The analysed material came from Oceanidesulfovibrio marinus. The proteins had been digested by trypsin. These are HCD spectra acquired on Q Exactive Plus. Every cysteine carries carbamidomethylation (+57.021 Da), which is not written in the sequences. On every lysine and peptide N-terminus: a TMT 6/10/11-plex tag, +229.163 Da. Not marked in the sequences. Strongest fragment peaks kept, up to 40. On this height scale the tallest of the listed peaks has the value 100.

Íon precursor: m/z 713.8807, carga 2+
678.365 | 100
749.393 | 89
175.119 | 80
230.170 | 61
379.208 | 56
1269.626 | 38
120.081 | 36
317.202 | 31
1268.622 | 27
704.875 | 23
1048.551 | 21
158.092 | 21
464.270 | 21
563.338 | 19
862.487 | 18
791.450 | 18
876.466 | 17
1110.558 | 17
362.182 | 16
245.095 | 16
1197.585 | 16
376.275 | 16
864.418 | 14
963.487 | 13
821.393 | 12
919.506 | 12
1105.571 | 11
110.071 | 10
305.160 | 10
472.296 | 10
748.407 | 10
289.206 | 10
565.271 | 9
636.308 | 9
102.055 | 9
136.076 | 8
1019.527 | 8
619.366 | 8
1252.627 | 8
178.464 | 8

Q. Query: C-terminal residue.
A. That is arginine (R).

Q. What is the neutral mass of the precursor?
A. Computed: 1425.747 Da. Method: (m/z − 1.00728) × 2.

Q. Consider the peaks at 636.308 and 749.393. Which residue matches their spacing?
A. The separation is 113.085, consistent with leucine or isoleucine (L/I) at residue mass 113.084.

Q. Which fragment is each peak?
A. 175.119 y1 | 379.208 y3 | 565.271 y5 | 636.308 y6 | 749.393 y7 | 864.418 y8 | 963.487 y9 | 1110.558 y10 | 317.202 b1 | 464.270 b2 | 563.338 b3 | 678.365 b4 | 791.450 b5 | 862.487 b6 | 919.506 b7 | 1048.551 b8 | 1105.571 b9 | 158.092 y1-NH3 | 305.160 y2-NH3 | 362.182 y3-NH3 | 289.206 a1 | 704.875 p-H2O++ | 102.055 imm(E) | 120.081 imm(F) | 230.170 intact tag

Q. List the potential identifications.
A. SFVDIAGEGFR
Match confidence: 0.99
Probably co-isolated: EIFEQPM[+15.9949]VVTNCLTGR/3 at m/z 713.70, with 472.296 b2 | 619.366 b3 | 748.407 b4 | 821.393 y7 | 876.466 b5 | 1019.527 y9